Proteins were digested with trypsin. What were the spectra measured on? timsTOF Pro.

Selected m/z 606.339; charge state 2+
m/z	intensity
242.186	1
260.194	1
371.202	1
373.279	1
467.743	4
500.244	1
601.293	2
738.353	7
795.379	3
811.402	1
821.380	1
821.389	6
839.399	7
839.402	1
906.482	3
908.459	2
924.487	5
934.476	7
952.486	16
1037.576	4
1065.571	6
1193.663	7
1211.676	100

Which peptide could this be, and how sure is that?
VRDETHTLIK
Conf.: secure, 99%
Also possible: none close

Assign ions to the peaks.
y2-H2O	242.186
y2	260.194
b3	371.202
y3	373.279
b8-H2O++	467.743
b4	500.244
b5	601.293
b6	738.353
a7	811.402
b7-H2O	821.389
b7	839.399
a8	924.487
b8-H2O	934.476
b8	952.486
a9	1037.576
b9	1065.571
precursor	1211.676

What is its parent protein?
Acyl-acyl carrier protein synthetase (CCNA_01807, A0A0H3C7G6), residues 300 to 309.

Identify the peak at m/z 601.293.
m/z: 601.293 | Ion: b5 | Description: the first 5 residues (VRDET), charge 1+